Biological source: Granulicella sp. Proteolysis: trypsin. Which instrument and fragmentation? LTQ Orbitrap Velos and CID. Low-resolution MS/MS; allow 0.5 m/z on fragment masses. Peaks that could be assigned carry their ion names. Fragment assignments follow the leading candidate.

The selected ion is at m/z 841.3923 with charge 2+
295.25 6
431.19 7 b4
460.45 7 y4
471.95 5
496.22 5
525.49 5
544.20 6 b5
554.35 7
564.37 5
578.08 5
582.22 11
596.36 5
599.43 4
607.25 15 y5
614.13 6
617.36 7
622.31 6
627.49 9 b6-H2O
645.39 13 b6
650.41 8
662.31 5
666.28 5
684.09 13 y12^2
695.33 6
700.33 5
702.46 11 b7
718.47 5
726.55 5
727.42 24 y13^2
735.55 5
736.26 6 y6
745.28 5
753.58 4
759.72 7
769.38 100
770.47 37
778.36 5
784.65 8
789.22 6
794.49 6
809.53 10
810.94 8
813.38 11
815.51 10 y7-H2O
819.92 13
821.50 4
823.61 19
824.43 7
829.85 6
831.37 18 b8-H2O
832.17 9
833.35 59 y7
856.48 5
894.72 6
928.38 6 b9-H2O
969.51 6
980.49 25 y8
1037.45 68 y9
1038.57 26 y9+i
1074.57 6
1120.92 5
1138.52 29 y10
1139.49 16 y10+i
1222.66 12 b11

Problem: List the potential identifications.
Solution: DISDLTGFPEM[Oxidation]LDGR (almost certain)

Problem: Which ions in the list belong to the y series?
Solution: y4, y5, y6, y7, y8, y9, y10, y12 and y13.